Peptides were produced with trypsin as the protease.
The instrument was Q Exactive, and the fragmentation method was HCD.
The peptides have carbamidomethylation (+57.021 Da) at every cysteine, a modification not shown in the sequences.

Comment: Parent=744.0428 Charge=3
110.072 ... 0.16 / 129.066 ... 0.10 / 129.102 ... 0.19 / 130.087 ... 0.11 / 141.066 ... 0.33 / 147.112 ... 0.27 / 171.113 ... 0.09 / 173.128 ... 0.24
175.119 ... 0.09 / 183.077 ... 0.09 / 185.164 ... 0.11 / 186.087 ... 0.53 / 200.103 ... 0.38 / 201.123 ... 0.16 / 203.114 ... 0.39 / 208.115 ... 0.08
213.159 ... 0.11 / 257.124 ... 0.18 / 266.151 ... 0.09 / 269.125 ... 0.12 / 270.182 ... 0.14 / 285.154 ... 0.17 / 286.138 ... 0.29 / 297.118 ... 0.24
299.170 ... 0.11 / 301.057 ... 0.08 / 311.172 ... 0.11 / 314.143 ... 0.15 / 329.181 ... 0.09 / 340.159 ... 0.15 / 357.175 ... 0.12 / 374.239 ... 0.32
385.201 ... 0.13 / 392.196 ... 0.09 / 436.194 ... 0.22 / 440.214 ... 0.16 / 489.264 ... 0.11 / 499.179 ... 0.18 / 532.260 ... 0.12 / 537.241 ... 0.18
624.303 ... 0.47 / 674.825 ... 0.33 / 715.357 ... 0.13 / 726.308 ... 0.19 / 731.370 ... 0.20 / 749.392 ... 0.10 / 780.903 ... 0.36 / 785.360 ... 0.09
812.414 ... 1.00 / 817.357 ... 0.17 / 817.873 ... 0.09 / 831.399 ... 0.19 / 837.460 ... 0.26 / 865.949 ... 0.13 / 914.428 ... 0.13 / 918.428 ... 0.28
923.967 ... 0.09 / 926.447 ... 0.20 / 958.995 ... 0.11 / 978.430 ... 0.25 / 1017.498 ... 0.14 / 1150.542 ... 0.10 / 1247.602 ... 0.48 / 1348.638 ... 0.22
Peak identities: 147.11 y1+ +K | 374.24 y4+ +GGI | 489.26 y5+ +D | 715.36 y7+ +PE | 812.41 y8+ +P | 926.45 y9+ +N | 532.26 y10++ +H | 1150.54 y11+ +S | 1247.60 y12+ +P | 624.30 y12++ | 1348.64 y13+ +T | 674.83 y13++ | 731.37 y14++ +I | 780.90 y15++ +V | 837.46 y16++ +I | 865.95 y17++ +G | 959.00 y19++ +AD | 186.09 b3+ +GGA | 314.14 b4+ +Q | 129.10 y1-H2O+ | 130.09 y1-NH3+ | 297.12 b4-NH3+ | 129.07 internal GA | 171.11 internal GI | 185.16 internal IV-CO | 200.10 internal AQ | 213.16 internal IV | 257.12 internal GAQ | 270.18 internal GIV | 286.14 internal DGI | 357.18 internal ADGI | 436.19 internal PSHN | 110.07 imm. H
Best hit: GGAQADGIVITPSHNPPEDGGIK
Confidence: 99%
PTMs: none
Precursor mass error: +1.8 ppm
Bond coverage: 16 of 22
Precursor neutral mass: 2229.107 Da
Order taken from the database: G1-A3, A5-D6, P17-E18, G20-I22